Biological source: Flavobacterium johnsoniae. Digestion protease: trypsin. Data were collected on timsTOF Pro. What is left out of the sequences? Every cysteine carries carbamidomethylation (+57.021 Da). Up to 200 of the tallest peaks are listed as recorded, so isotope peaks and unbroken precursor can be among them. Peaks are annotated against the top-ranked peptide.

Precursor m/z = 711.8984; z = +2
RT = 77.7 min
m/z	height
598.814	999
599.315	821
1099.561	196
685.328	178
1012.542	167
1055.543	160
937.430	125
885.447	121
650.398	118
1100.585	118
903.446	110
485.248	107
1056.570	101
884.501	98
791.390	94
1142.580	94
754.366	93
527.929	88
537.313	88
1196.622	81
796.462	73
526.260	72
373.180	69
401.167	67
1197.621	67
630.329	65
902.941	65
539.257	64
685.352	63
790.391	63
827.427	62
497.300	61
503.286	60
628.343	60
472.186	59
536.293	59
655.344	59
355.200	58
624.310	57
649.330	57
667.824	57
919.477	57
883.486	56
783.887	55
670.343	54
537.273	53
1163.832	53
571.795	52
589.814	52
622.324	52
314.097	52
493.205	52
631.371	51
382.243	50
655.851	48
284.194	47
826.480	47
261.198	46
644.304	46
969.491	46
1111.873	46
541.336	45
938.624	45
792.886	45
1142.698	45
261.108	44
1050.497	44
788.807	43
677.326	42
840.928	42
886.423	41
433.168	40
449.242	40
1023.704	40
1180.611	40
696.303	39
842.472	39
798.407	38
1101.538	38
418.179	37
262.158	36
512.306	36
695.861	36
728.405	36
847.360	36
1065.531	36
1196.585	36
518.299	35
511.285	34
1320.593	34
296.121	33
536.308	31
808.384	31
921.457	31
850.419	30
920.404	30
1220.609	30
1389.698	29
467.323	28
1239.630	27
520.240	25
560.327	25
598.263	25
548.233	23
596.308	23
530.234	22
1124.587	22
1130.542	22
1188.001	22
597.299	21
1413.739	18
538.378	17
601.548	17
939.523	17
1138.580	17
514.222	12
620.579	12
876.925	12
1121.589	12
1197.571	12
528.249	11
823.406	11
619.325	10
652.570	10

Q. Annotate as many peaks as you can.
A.
ion	m/z
y4	536.308
y6 +FI	796.462
y7 +S	883.486
y8 +E	1012.542
y9 +S	1099.561
y10 +P	1196.622
y10++	598.814
y11++ +L	655.344
y4-H2O	518.299
y5-H2O	631.371
y10-H2O++	589.814
internal-PSES	401.167
internal-IFEL	503.286
internal-FIFE	537.273
internal-PSESF	548.233
y10++ isotope	599.315
y11++ isotope	655.851
y10 isotope	1197.621

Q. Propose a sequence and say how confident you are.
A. ILPSESFIFELK
Estimated probability: 99%

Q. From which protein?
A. Alpha-amylase (BKM63_13930, A0A1J7BSD7), residues 612 to 623.

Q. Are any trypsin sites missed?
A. No missed cleavages.

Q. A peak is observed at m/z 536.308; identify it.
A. At m/z 536.308 the ion is y4, which denotes the last 4 residues (FELK), charge 1+.